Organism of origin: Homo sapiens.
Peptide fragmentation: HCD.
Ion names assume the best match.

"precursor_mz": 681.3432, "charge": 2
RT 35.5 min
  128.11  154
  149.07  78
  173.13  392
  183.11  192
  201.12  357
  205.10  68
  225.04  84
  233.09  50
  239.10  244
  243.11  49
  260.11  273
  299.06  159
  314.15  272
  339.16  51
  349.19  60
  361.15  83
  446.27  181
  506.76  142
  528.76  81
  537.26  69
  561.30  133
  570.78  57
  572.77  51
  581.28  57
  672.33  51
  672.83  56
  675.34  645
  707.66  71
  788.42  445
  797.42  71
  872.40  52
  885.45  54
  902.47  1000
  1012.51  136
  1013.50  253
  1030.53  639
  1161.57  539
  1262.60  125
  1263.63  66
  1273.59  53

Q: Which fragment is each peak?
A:
mz,ion
902.47,y8
675.34,y6
1030.53,y9
1161.57,y10
788.42,y7
173.13,a2
201.12,b2
260.11,int MQ
314.15,b3-18
1013.50,y9-17
183.11,b2-18
446.27,y4
506.76,y9-18(2+)
1012.51,y9-18
561.30,y5
1262.60,y11
361.15,int TMQ
205.10,int TM-28
581.28,y10(2+)
672.83,precursor-17(2+)
885.45,y8-17
672.33,precursor-18(2+)
572.77,y10-17(2+)
233.09,int TM
243.11,int QN

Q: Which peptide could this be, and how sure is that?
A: {"VTMQNLNDRLAS": "99%"}

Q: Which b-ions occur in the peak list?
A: b2.

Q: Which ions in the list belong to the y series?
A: y4, y5, y6, y7, y8, y9, y10 and y11.

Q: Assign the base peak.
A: m/z 902.47 is identified as y8, representing the last 8 residues (NLNDRLAS), charge 1+.

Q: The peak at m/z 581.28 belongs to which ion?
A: m/z 581.28 is identified as y10(2+), representing the last 10 residues (MQNLNDRLAS), charge 2+.